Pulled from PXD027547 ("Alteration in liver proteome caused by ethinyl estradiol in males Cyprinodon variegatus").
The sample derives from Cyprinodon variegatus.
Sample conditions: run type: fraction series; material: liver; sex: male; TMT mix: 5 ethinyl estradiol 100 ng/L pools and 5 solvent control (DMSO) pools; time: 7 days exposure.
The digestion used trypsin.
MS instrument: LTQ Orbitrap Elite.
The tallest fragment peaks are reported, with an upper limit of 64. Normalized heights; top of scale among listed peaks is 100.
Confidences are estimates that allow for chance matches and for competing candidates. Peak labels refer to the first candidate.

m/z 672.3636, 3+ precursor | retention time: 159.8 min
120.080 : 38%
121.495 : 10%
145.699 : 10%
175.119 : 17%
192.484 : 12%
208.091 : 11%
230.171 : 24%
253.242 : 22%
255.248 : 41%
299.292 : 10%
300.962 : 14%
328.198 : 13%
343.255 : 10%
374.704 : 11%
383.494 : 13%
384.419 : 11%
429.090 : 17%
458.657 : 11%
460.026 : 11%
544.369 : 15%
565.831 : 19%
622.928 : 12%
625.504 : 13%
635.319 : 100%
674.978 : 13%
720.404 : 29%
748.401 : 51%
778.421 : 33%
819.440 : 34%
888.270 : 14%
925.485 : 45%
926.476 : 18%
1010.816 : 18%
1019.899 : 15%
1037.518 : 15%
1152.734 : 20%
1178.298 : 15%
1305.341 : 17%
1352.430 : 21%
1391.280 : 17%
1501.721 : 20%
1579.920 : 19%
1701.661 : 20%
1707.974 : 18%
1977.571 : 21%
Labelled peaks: y_1 at 175.119, y_8 at 778.421, y_9 at 925.485, b_5 at 635.319, b_6 at 748.401, b_7 at 819.440, y_3-NH3 at 328.198, a_6 at 720.404, Imm-F at 120.080, whole tag at 230.171
Best candidate: [TMT6plex]-SSSSGIAATVFGATGFLGR
Conf.: very likely, 90%
Runners-up: none found
PTMs: a TMT 6/10/11-plex tag on the N-terminus
Calculated monoisotopic mass: 2014.0686 Da
Order not shown by the fragments: S1-G5, A8-V10, G12-G18